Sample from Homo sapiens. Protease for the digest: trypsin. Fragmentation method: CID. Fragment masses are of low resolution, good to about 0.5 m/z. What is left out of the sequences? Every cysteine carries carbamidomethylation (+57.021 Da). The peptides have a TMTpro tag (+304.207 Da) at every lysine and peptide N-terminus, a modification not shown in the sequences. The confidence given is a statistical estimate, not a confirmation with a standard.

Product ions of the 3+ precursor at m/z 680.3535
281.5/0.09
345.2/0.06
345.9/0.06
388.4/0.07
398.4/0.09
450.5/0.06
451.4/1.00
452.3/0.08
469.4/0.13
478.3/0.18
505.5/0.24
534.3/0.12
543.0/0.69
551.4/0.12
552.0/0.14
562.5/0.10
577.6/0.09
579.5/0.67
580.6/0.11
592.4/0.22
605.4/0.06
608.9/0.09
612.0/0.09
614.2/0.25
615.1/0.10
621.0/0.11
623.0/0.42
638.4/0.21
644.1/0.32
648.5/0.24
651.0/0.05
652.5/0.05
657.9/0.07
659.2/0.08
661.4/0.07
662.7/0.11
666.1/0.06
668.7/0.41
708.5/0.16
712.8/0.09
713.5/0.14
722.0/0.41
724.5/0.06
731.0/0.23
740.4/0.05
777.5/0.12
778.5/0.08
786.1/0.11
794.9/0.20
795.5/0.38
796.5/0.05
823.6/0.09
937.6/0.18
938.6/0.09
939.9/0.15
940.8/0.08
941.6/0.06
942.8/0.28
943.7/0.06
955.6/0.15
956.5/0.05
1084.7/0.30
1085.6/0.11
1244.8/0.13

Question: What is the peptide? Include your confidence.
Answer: {"SLSSGSNFCSEQK": "confident"}

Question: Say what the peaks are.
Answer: y1 = 451.4, y2 = 579.5, y3 = 708.5, y4 = 795.5, y4 2+ = 398.4, y5 = 955.6, y6 2+ = 552.0, y7 2+ = 608.9, y8 2+ = 652.5, y10 2+ = 724.5, b2 = 505.5, b3 = 592.4, b6 = 823.6, b7 = 937.6, b7 2+ = 469.4, b8 = 1084.7, b8 2+ = 543.0, b9 = 1244.8, b9 2+ = 623.0, b11 2+ = 731.0, b12 2+ = 794.9, y2-NH3 = 562.5, b4-H2O = 661.4, b11-H2O 2+ = 722.0, b12-H2O 2+ = 786.1, y1 13C = 452.3, y2 13C = 580.6, y4 13C = 796.5, y5 13C = 956.5, b8 13C = 1085.6

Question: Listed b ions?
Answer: b2, b3, b6, b7, b8, b9, b11 and b12.